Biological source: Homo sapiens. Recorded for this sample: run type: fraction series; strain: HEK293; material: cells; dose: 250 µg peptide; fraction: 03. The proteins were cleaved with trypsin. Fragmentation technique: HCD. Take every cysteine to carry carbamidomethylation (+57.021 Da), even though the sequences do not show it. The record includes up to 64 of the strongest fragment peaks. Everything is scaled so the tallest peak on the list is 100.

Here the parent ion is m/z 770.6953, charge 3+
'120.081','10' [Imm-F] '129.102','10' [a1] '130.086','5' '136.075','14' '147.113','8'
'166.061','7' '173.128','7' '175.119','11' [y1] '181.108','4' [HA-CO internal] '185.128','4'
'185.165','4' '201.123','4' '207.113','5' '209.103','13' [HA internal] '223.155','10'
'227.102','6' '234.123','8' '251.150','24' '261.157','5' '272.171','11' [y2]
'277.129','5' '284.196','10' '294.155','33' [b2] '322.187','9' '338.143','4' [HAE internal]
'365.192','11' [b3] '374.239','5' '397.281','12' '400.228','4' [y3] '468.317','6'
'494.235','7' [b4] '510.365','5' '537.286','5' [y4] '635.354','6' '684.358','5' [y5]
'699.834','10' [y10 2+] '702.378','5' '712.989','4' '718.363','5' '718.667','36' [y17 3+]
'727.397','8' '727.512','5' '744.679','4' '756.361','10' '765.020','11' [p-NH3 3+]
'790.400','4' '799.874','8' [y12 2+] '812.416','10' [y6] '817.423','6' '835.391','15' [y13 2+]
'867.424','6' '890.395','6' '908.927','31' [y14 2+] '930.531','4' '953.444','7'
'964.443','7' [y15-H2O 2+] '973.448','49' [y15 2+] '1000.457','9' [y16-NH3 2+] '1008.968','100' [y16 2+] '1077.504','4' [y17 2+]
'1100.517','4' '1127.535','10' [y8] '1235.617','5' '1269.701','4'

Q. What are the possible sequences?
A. [+43.0058]-LHAEFAAERDWEQFHQPR
Match probability: 99%